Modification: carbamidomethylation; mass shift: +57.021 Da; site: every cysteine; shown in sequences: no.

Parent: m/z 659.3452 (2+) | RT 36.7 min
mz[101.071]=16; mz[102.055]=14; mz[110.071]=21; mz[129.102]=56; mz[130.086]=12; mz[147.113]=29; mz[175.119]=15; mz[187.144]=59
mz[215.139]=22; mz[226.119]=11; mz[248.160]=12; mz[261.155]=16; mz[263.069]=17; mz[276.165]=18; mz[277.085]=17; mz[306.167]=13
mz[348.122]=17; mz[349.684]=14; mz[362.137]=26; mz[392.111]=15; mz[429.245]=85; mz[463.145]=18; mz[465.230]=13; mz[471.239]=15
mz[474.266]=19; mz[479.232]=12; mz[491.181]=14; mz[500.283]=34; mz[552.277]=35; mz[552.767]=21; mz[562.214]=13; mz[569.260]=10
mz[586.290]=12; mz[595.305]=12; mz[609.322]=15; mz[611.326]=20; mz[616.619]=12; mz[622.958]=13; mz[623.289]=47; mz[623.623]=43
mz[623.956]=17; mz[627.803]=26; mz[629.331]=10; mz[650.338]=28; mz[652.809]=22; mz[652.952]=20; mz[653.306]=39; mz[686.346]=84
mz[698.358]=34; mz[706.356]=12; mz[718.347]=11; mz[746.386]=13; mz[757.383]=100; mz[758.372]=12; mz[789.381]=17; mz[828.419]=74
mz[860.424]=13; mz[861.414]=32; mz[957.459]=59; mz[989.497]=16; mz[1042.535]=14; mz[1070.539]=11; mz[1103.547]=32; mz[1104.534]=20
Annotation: 102.06 immonium E, 110.07 immonium H, 129.10 y1-H2O+, 130.09 y1-NH3+, 147.11 y1+, 187.14 a2+, 215.14 b2+, 465.23 b8++, 552.28 y9++, 586.29 b10++, 609.32 y5+, 650.34 prec-H2O++, 746.39 y6+, 861.41 y7+, 989.50 y8+, 1042.54 b9+, 1103.55 y9+
Peptide call: TLNKDHYGLEK
Match confidence: very strong
Modifications: none; Calculated mass: 1316.6725 Da; Mass error: +2.6 ppm; Matched intensity: 27%; Precursor neutral mass: 1316.676 Da; Stretches of unproven order: T1-L2, Y7-G8
Looks chimeric with: VDM[Oxidation]EAAGEAPANK (2+, m/z 659.80): 261.16 y2+, 362.14 b3+, 429.25 y4+, 491.18 b4+, 500.28 y5+, 562.21 b5+, 686.35 y7+, 757.38 y8+, 828.42 y9+, 957.46 y10+

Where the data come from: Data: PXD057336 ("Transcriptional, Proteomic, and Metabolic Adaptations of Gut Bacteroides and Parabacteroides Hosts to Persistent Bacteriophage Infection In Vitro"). Peptides were produced with trypsin as the protease. The mass spectrometer used was Orbitrap Exploris 480, with HCD as the fragmentation method.